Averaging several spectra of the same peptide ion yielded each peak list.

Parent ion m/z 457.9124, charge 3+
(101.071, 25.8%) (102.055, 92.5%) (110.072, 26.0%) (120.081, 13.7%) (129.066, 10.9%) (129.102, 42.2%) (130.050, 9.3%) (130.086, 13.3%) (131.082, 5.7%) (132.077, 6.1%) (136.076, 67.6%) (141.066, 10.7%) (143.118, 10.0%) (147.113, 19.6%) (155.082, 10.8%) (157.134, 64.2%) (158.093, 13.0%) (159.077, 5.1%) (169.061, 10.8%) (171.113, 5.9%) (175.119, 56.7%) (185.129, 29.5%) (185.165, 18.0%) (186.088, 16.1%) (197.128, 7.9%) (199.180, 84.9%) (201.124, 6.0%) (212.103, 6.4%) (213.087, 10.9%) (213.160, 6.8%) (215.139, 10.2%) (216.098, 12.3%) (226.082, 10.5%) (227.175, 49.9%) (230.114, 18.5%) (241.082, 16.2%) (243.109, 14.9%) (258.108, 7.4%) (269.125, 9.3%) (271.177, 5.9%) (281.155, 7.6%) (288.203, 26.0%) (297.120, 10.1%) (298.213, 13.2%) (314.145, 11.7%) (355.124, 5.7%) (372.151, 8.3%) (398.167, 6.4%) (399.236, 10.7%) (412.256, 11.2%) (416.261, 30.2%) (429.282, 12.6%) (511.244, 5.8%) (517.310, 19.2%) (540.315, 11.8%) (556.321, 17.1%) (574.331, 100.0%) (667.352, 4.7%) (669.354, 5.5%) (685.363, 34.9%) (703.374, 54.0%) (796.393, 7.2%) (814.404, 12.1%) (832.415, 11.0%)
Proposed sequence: LLANQEEGTQIR, secure, 99%
Mods: none | Chemical formula: C57H98N18O21 | Calculated mass: 1370.7154 Da | Protein match: Fe/S biogenesis protein NfuA (nfuA, P63020) | Location: 15-26 | Taxon: Escherichia coli
Labelled peaks: 101.071: Imm-Q, 102.055: Imm-E, 131.082: internal-GT-CO, 141.066: internal-GT-H2O, 157.134: internal-LA-CO, 158.093: y1-NH3, 159.077: internal-GT, 175.119: y1, 185.129: internal-LA, 186.088: internal-AN, 199.180: a2, 212.103: internal-TQ-H2O, 227.175: b2, 230.114: internal-TQ, 243.109: internal-NQ, 258.108: internal-QE, 271.177: y2-NH3, 288.203: y2, 298.213: b3, 314.145: internal-ANQ, 372.151: internal-NQE, 399.236: y3-NH3, 412.256: b4, 416.261: y3, 517.310: y4, 540.315: b5, 556.321: y5-H2O, 574.331: y5, 669.354: b6, 685.363: y6-H2O, 703.374: y6, 814.404: y7-H2O, 832.415: y7

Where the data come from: The specimen is from Escherichia coli. These are HCD spectra.